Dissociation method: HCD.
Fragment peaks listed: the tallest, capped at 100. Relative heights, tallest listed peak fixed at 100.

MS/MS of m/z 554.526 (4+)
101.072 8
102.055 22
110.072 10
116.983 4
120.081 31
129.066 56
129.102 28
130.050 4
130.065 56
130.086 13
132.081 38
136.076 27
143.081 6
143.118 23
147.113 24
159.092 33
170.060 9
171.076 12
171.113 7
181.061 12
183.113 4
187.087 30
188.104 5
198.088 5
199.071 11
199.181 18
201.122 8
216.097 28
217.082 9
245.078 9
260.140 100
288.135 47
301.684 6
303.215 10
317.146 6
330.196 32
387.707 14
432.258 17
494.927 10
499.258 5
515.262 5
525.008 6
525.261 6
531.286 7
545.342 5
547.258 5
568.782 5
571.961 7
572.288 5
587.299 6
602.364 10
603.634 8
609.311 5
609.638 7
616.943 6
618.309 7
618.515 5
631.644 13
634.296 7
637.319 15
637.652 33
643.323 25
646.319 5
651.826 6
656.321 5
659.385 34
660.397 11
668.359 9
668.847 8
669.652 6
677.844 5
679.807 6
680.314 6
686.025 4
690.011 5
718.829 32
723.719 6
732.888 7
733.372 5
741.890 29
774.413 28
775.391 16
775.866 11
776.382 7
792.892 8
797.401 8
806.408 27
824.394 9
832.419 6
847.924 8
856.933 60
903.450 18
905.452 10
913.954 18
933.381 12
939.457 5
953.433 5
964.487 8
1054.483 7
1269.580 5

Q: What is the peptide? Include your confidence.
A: TWTNTEFRYLEDGGLERK
Confidence in the match: 0.99
Other possibilities: none in contention

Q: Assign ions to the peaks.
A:
y1 147.113
y2 303.215
y3 432.258
y4 545.342
y5 602.364
y5 2+ 301.684
y6 659.385
y6 2+ 330.196
y7 774.413
y7 2+ 387.707
y8 903.450
y11 2+ 668.359
y12 2+ 741.890
y12 3+ 494.927
y13 2+ 806.408
y14 2+ 856.933
y15 2+ 913.954
y15 3+ 609.638
y16 2+ 964.487
y16 3+ 643.323
b2 288.135
y1-H2O 129.102
y1-NH3 130.086
y12-H2O 2+ 732.888
y12-NH3 2+ 733.372
y13-H2O 2+ 797.401
y14-H2O 2+ 847.924
y15-NH3 2+ 905.452
a2 260.140
internal GL-CO 143.118
internal GL 171.113
internal TN-CO 188.104
internal TN-H2O 198.088
internal TN 216.097
internal ED-CO 217.082
internal ED 245.078
internal TNT 317.146
imm. E 102.055
imm. F 120.081
imm. Y 136.076
imm. W 159.092

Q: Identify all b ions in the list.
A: b2.